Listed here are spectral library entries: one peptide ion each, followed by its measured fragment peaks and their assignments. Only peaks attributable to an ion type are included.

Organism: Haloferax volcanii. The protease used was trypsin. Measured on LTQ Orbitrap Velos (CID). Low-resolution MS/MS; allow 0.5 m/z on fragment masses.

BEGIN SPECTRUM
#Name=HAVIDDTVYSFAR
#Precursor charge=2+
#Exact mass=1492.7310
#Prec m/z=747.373
mz, int, Annotation
290.20, 30, b3-H2O
308.17, 16, b3
421.31, 14, b4
536.29, 15, b5
633.23, 17, b6-H2O
643.42, 19, y5
651.36, 15, b6
738.51, 97, precursor-H2O(2+)
843.51, 28, y7
844.39, 12, y7 M+1
958.54, 35, y8
1073.51, 57, y9
1074.47, 27, y9 M+1
1186.57, 90, y10
1187.67, 50, y10 M+1
1285.67, 100, y11
1286.68, 64, y11 M+1
1356.72, 15, y12
END SPECTRUM
Certainty: near certain, 99%